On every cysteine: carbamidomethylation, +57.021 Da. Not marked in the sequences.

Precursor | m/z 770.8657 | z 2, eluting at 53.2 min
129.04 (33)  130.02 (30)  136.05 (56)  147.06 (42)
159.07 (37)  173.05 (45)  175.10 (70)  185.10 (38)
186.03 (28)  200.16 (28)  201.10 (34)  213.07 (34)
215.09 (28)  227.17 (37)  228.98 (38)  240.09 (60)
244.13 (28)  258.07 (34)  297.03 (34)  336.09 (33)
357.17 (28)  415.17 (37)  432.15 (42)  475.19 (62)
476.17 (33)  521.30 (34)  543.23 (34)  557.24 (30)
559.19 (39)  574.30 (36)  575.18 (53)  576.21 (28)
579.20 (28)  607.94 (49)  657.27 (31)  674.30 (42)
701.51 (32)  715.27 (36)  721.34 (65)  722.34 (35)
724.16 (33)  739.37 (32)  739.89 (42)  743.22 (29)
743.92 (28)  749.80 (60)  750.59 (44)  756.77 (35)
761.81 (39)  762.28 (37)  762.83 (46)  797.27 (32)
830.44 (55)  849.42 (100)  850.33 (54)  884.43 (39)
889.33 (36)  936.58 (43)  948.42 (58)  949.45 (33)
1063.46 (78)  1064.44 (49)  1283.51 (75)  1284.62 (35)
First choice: EQGYDVQFVNWR - secure, 99%
Chemical formula: C70H97N19O21; Theoretical neutral mass: 1539.7106 Da; Precursor mass error: +4.0 ppm; Bonds covered: 8 of 11; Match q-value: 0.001; Measured neutral mass: 1539.717 Da; Stretches of unproven order: E1-Q2, G3-Y4, N10-W11
Assigned peaks:
849.42 y6
1063.46 y8
1283.51 y10
175.10 y1
721.34 y5
475.19 y3
240.09 b2-H2O
948.42 y7
136.05 Y immonium
850.33 y6+i
575.18 b5-H2O
1064.44 y8+i
761.81 prec-H2O(2+)
159.07 W immonium
574.30 y4
722.34 y5+i
1284.62 y10+i
258.07 b2
297.03 b3-H2O
949.45 y7+i
557.24 y4-NH3

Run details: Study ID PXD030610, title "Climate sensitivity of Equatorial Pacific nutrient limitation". Sample details: organism: marine plankton community; material: filtered near-surface seawater particles. The enzyme used for digestion was trypsin. Instrument | Orbitrap Fusion. Fragment tolerance: 0.5 m/z.